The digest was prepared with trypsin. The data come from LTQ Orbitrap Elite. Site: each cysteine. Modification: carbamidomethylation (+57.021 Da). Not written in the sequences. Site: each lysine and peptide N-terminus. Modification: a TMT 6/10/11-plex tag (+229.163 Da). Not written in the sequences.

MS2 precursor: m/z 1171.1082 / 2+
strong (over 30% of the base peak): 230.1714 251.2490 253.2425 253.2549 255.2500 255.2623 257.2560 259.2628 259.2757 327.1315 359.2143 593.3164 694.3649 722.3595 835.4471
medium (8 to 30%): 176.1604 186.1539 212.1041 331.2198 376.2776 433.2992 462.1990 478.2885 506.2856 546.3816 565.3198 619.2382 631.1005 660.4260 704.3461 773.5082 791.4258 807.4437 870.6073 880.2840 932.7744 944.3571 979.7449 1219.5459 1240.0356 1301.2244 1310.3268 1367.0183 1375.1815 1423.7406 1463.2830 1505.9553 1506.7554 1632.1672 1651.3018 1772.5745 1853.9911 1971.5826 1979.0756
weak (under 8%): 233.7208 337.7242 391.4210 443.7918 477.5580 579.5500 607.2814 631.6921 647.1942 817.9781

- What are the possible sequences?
  EFSELPNDYEDLNLGK [90%]

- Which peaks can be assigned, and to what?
  230.1714 [intact tag], 327.1315 [PND internal], 331.2198 [a1], 359.2143 [b1], 376.2776 [y1], 433.2992 [y2], 478.2885 [a2], 506.2856 [b2], 546.3816 [y3], 565.3198 [a3], 593.3164 [b3], 619.2382 [PNDYE internal], 660.4260 [y4], 694.3649 [a4], 704.3461 [b4-H2O], 722.3595 [b4], 773.5082 [y5], 807.4437 [a5], 835.4471 [b5], 1506.7554 [y11]

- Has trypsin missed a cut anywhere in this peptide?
  Missed sites: 0.

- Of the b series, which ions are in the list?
  b1, b2, b3, b4 and b5.